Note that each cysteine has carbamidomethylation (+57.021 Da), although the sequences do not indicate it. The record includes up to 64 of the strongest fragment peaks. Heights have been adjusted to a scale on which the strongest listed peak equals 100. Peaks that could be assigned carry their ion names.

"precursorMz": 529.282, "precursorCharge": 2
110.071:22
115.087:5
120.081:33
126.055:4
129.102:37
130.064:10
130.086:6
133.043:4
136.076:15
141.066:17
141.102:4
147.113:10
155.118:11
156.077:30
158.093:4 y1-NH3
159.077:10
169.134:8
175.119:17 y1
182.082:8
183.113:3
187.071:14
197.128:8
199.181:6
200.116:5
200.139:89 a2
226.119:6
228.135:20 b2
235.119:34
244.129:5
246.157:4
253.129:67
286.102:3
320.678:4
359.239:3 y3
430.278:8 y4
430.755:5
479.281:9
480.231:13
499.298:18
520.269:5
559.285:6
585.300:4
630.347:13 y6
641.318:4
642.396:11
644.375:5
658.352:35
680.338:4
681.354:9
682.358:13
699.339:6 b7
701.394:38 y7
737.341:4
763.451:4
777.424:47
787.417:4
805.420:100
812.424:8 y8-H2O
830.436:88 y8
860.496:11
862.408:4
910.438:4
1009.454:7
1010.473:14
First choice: NLEAEAAALR (fairly high)
Elemental formula: C44H76N14O16
Monoisotopic mass: 1056.5564 Da
Explained intensity: 29%
Cleavages seen: 6 of 9

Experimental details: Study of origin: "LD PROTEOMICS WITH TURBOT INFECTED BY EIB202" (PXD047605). Species: Scophthalmus maximus. The sample: material: liver lipid droplets; time: 48 hours post-injection; treatment: PBS injection (control). The digest was prepared with trypsin. Run on Q Exactive HF, fragmented with HCD.